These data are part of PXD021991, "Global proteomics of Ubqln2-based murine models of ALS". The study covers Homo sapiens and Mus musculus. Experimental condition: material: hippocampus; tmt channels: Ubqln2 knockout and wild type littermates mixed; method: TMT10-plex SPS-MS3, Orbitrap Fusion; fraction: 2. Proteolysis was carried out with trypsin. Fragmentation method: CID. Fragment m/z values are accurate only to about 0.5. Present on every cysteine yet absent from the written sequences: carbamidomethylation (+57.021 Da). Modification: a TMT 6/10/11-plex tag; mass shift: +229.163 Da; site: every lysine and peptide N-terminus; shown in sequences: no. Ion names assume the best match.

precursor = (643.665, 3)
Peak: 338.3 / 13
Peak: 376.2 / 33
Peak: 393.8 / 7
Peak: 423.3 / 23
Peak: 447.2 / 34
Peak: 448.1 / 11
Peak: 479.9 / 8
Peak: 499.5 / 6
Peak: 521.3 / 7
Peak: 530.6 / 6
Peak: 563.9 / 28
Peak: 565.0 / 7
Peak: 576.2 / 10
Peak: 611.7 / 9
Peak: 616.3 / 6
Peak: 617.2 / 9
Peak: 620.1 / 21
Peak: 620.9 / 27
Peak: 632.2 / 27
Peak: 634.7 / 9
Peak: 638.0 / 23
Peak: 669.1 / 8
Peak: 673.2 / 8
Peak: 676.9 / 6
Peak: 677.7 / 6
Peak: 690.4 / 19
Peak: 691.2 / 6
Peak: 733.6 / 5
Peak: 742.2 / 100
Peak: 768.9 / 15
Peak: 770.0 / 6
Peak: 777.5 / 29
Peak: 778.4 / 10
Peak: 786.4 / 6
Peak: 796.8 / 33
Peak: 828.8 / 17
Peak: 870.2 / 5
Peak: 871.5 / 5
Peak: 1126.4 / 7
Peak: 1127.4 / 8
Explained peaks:
  376.2 y1
  447.2 y2
  563.9 b9++
  576.2 y3
  620.1 y9++ or b10++
  690.4 y4 or b5
  742.2 b12++
  777.5 b13++ or b6
  786.4 y5-NH3
  1126.4 b9
Candidate peptides:
* MSGGQSGYELNEAK, 99%
Modifications: only the fixed ones; Elemental formula: C76[13C]8H135N19[15N]2O28S; Calculated monoisotopic mass: 1927.9715 Da; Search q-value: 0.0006; Protein: Protein WWC2 (Wwc2, Q6NXJ0); Protein positions: 206-219; Protein's organism: Mus musculus; Measured neutral mass: 1927.973 Da